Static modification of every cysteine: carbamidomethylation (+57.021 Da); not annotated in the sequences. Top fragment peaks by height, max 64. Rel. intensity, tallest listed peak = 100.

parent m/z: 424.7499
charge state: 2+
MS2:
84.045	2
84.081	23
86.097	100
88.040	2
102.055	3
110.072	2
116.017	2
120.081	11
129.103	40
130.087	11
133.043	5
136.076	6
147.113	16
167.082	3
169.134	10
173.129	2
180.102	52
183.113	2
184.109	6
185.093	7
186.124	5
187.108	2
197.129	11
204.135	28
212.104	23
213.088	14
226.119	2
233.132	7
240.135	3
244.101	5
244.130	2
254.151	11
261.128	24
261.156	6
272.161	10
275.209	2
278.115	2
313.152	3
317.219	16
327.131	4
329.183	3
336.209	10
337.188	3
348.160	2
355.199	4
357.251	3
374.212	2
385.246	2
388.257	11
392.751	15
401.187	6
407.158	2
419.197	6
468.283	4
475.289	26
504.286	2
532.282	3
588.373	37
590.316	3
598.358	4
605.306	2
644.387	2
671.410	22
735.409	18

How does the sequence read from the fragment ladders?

The precursor is at m/z 424.7499, its charge is 2+, and its neutral mass is 847.485 Da.

Series: y; read from: C-terminus; start: water plus a proton (19.018):
y1 147.113: +128.095 = K
y2 204.135: +57.022 = G
y3 317.219: +113.084 = L/I
y4 388.257: +71.038 = A
y5 475.289: +87.032 = S
y6 588.373: +113.084 = L/I
y7 735.409: +147.036 = M(+15.99)
Step from the last y ion to MH+: 113.08 = L/I

The b series goes from the N-terminus, and its starting value is a proton (1.007):
b2 261.128: +260.121 = a mass that would fit L/I + M(+15.99), or P + Y
b3 374.212: +113.084 = L/I
b5 532.282: +158.070 = a mass that would fit A + S, or G + T
What is left from the last b ion to MH+ less water: 298.20 = an unread stretch

The sequence assigned to this spectrum is IM[+15.9949]ISALGK, and its computed mass is 847.484 Da. The mass differences alone cannot distinguish L from I.

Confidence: 99%
Ions assigned: {"y1": 147.113, "y2": 204.135, "y3": 317.219, "y4": 388.257, "y5": 475.289, "y6": 588.373, "y7": 735.409, "b2": 261.128, "b3": 374.212, "b5": 532.282, "y1-H2O": 129.103, "y1-NH3": 130.087, "y2-H2O": 186.124, "y2-NH3": 187.108, "y7-CH4SO": 671.410, "b2-CH4SO": 197.129, "b5-CH4SO": 468.283, "a2": 233.132, "a5": 504.286, "precursor-CH4SO(2+)": 392.751, "internal ISA-H2O": 254.151, "internal ISA": 272.161, "internal SALG": 329.183, "internal M[+15.9949]IS": 348.160, "internal ISAL": 385.246, "internal M[+15.9949]ISA": 419.197, "imm K-NH3": 84.081, "imm L/I": 86.097}